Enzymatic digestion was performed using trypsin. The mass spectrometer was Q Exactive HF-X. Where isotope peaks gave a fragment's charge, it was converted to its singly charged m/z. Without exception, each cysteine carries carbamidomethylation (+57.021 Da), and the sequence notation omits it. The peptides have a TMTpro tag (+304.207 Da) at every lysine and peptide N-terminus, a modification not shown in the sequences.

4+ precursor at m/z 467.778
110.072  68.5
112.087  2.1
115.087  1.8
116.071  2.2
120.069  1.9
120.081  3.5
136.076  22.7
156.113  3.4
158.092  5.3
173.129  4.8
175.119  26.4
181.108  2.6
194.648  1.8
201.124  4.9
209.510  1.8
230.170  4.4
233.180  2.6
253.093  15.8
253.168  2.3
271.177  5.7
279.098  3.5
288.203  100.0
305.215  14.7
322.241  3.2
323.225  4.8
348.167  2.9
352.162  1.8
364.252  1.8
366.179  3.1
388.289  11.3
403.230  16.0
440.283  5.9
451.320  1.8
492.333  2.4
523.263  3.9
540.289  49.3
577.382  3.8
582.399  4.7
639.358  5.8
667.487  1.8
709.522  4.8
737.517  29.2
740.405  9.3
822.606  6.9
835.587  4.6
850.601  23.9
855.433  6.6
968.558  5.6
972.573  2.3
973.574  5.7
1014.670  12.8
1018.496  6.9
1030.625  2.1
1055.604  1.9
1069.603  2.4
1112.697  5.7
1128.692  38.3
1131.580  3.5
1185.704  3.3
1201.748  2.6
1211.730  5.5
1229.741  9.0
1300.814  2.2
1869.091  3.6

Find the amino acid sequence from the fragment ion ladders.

The precursor at m/z 467.778 with charge 4+ has a neutral mass of 1867.083 Da.

Start at 19.018 (water plus a proton) and follow the y series from the C-terminus:
y1 175.119: +156.101 = R
y2 288.203: +113.084 = L/I
y3 403.230: +115.027 = D
y4 540.289: +137.059 = H
y5 639.358: +99.069 = V
y6 740.405: +101.047 = T
y7 855.433: +115.028 = D
y8 1018.496: +163.063 = Y
y9 1131.580: +113.084 = L/I
Step from the last y ion to MH+: 736.51 = K(+304.21) with the terminal +304.21

b series, N-terminal end first, starting from the mass of a proton (1.007):
b1 737.517: +736.510 = K(+304.21) with the terminal +304.21
b2 850.601: +113.084 = L/I
b4 1128.692: +278.091 = a gap that fits D + Y, or F + M, or M + M(+15.99) (order open)
b5 1229.741: +101.049 = T

KIYDTVHDIR matches; calculated mass 1867.081 Da. The masses do not tell L from I, so that choice is not read from the ladders.

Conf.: near certain
Explained peaks:
y2: 288.203
immonium H: 110.072
y4: 540.289
b4: 1128.692
b1: 737.517
y1: 175.119
b2: 850.601
immonium Y: 136.076
y3: 403.230
int. HD: 253.093
intact tag: 305.215
y6: 740.405
b5: 1229.741
y8: 1018.496
a2: 822.606
y7: 855.433
y5: 639.358
y2-NH3: 271.177
b5-H2O: 1211.730
y1-NH3: 158.092
int. TV: 201.124
int. TV-CO: 173.129
a1: 709.522
y4-NH3: 523.263
y9: 1131.580
int. YD: 279.098
int. HDI: 366.179
a5: 1201.748
immonium R-NH3: 112.087
int. VHD: 352.162